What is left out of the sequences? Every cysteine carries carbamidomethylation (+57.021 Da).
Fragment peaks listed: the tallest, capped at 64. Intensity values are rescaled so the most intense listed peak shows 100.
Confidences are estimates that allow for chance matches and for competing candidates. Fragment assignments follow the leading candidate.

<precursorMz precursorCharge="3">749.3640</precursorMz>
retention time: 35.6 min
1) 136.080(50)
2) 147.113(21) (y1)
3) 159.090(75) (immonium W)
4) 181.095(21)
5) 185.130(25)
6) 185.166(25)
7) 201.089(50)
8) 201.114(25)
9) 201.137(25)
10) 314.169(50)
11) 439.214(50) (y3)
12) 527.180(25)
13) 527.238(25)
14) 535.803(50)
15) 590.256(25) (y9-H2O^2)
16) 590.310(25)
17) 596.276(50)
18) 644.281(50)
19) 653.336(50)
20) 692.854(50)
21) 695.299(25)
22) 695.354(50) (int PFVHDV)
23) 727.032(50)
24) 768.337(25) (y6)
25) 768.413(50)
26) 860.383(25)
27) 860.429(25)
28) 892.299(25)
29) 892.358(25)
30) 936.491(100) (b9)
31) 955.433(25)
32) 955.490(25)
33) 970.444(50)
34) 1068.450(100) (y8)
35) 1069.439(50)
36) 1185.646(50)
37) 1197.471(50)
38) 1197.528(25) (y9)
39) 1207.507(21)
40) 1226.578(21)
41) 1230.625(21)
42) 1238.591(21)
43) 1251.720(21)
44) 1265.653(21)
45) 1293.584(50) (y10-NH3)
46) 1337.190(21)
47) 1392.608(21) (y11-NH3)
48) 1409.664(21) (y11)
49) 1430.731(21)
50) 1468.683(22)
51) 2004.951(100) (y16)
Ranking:
1) AGLPFVHDVIENWDDVYEK (confidence 90%)
Chemical formula: C104H148N24O32 | Calculated mass: 2245.0691 Da | Precursor error: +0.5 ppm | Bond coverage: 8 of 18 | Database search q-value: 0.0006

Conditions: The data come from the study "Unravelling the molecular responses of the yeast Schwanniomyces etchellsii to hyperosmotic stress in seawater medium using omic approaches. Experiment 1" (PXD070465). Schwanniomyces etchellsii was grown in freshwater-based (YPD) or seawater-based (SW-YPD) medium and sampled at different growth stages. Proteomes were compared to find molecular features behind its halotolerance. Sample details: organism: Schwanniomyces etchellsii; strain: CECT 11406; material: yeast cells. Proteins were subjected to digestion with trypsin. Instrument used: TripleTOF 6600+.